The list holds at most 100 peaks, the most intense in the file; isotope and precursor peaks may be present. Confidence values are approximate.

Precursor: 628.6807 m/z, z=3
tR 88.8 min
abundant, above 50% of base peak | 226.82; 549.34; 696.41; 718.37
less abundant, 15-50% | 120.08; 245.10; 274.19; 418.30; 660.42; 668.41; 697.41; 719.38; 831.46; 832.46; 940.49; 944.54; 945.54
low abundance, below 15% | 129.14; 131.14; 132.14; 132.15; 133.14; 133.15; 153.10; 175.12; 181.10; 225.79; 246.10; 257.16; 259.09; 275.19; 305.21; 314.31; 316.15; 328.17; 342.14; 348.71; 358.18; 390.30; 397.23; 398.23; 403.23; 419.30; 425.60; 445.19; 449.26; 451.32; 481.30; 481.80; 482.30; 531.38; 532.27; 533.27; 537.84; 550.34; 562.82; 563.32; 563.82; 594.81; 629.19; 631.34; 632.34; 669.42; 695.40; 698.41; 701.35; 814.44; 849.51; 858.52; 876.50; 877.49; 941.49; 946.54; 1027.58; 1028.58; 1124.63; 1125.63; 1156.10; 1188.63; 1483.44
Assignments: y(1) 175.12 | y(2) 274.19 | y(3) 403.23 | y(4) 532.27 | y(5) 631.34 | y(6) 718.37 | y(7) 831.46 | y(8) 944.54 | y(10) 1188.63 | y(10)++ 594.81 | b(1) 418.30 | b(2) 549.34 | b(3) 696.41 | b(5) 940.49 | y(2)-NH3 257.16 | y(6)-NH3 701.35 | y(9)-CH4SO 1027.58 | y(10)-CH4SO 1124.63 | y(10)-CH4SO++ 562.82 | b(5)-CH4SO 876.50 | a(1) 390.30 | a(3) 668.41 | int. PM(ox) 245.10 | int. EE 259.09 | int. SVE 316.15 | int. PM(ox)I 358.18 | int. SVEE 445.19 | imm(F) 120.08 | tag ion 305.21 | reporter 129.14 | reporter 131.14 | reporter 132.14 | reporter 132.15 | reporter 133.14 | reporter 133.15 | int. PM(ox) isotope 246.10 | y(2) isotope 275.19 | b(1) isotope 419.30 | y(4) isotope 533.27 | b(2) isotope 550.34 | y(10)-CH4SO++ isotope 563.32 | y(10)-CH4SO++ 2nd isotope 563.82 | y(5) isotope 632.34 | a(3) isotope 669.42 | b(3) isotope 697.41 | b(3) 2nd isotope 698.41 | y(6) isotope 719.38 | y(7) isotope 832.46 | b(5)-CH4SO isotope 877.49 | b(5) isotope 941.49 | y(8) isotope 945.54 | y(8) 2nd isotope 946.54 | y(9)-CH4SO isotope 1028.58 | y(10)-CH4SO isotope 1125.63
Best candidate: (tmtpro)-IMFPM(ox)IISVEEVR
Confidence: 0.99
PTMs: a TMTpro tag on the N-terminus and oxidation on M5 | Formula: C79[13C]7H143N17[15N]2O23S2 | Calculated mass: 1883.0221 Da | Precursor error: -1.0 ppm | Intensity explained: 83% | Bond coverage: 11 of 12 | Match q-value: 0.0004 | Residues whose order the peaks leave open: P4-M5

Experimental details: The protease here was trypsin. Spectra were acquired on Orbitrap Fusion Lumos.